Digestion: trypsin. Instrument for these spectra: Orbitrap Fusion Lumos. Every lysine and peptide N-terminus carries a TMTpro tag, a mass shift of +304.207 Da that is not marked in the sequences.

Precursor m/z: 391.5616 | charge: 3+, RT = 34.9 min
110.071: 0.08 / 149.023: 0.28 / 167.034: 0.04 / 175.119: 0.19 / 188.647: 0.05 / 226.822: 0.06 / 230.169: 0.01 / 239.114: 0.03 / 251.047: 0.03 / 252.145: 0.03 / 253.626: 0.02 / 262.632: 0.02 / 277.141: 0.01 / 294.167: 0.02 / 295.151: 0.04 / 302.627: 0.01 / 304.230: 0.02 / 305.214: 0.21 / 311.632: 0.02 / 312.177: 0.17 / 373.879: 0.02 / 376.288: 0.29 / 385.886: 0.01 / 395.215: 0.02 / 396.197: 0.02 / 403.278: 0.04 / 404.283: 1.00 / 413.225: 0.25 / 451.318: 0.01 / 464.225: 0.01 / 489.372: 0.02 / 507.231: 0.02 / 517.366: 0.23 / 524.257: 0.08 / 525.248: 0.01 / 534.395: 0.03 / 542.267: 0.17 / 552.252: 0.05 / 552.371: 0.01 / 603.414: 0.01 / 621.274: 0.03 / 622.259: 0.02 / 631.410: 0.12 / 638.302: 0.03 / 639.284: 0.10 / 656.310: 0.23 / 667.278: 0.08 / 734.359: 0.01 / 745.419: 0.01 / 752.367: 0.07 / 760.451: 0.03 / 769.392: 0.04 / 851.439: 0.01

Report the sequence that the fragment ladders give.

For precursor m/z 391.5616 and charge 3+: neutral mass 1171.663 Da.

y ions in order from the C-terminus, measured from water plus a proton (19.018):
y1 175.119: +156.101 = R
y2 312.177: +137.058 = H
y3 413.225: +101.048 = T
y4 542.267: +129.042 = E
y5 656.310: +114.043 = N
y6 769.392: +113.082 = L/I
Delta mass, final y ion to intact peptide (MH+): 403.28 = V with the terminal +304.21

Take a proton (1.007) as the start and read the b series from the N-terminus:
b1 404.283: +403.276 = V with the terminal +304.21
b2 517.366: +113.083 = L/I
b3 631.410: +114.044 = N
b4 760.451: +129.041 = E
Last b ion to MH+ minus water: 394.21 = an open gap

Peptide: VLNETHR | calculated mass: 1171.663 Da. The mass differences alone cannot distinguish L from I.

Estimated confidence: high
Interpreted peaks:
175.119: y1
312.177: y2
413.225: y3
542.267: y4
656.310: y5
769.392: y6
404.283: b1
517.366: b2
631.410: b3
760.451: b4
294.167: y2-H2O
295.151: y2-NH3
395.215: y3-H2O
396.197: y3-NH3
524.257: y4-H2O
262.632: y4-H2O++
638.302: y5-H2O
639.284: y5-NH3
752.367: y6-NH3
376.288: a1
489.372: a2
603.414: a3
385.886: precursor-NH3+++
239.114: internal TH
110.071: immonium H
305.214: intact tag